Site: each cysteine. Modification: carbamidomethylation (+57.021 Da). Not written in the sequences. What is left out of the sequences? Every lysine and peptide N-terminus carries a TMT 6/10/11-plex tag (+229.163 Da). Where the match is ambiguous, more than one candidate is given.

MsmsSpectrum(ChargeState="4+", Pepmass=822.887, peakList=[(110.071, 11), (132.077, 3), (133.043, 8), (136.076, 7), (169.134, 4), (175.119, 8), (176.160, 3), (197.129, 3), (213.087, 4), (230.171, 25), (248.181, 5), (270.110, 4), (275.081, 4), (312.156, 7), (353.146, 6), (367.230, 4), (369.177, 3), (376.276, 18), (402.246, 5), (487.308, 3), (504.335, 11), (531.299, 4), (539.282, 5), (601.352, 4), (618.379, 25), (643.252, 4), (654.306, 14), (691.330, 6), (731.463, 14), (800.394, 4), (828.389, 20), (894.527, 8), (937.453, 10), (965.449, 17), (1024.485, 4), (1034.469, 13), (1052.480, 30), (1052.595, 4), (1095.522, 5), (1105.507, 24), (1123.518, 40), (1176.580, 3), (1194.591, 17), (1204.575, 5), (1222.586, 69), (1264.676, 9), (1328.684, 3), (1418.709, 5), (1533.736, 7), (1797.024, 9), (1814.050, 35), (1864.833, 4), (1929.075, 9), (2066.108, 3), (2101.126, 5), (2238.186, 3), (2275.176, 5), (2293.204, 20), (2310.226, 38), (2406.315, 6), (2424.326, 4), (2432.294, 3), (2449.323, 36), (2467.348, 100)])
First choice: ATECHHSAVPVDGCNCPDGTYLNQK 0.99
Mods: only the fixed ones | Chemical formula: C131[13C]8H216N38[15N]2O46S3 | Calculated monoisotopic mass: 3287.5164 Da | Bonds covered: 17 of 24 | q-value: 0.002 | Organism: Homo sapiens | Residues the ladder does not order: A1-E3, P10-V11, G13-N15, P17-D18, G19-T20
Peak identities:
110.071,H immonium
133.043,C(cam) immonium
136.076,Y immonium
169.134,int VP-CO
197.129,int VP
213.087,int PD
230.171,intact tag
270.110,int PDG
275.081,int CN
312.156,int PVD
369.177,int PVDG
376.276,y1
487.308,y2-NH3
504.335,y2
531.299,b3
601.352,y3-NH3
618.379,y3
643.252,int PVDGCN
691.330,b4
731.463,y4
800.394,a5
828.389,b5
894.527,y5
937.453,a6
965.449,b6
1024.485,a7
1034.469,b7-H2O
1052.480,b7
1052.595,y7
1095.522,a8
1105.507,b8-H2O
1123.518,b8
1194.591,a9
1204.575,b9-H2O
1222.586,b9
1264.676,y9
1418.709,b11
1533.736,b12
1864.833,b15

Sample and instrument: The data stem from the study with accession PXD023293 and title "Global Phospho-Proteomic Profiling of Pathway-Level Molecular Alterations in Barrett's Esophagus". The sample was obtained from Homo sapiens. Sample conditions: material: esophageal biopsy; multiplexed: Barrett's esophagus, paired adjacent normal and non-Barrett's control biopsies. The proteins were cleaved with trypsin. Recorded on Q Exactive HF-X. These are deconvoluted peaks, so an ion of higher charge, the precursor included, can appear at its 1+ m/z.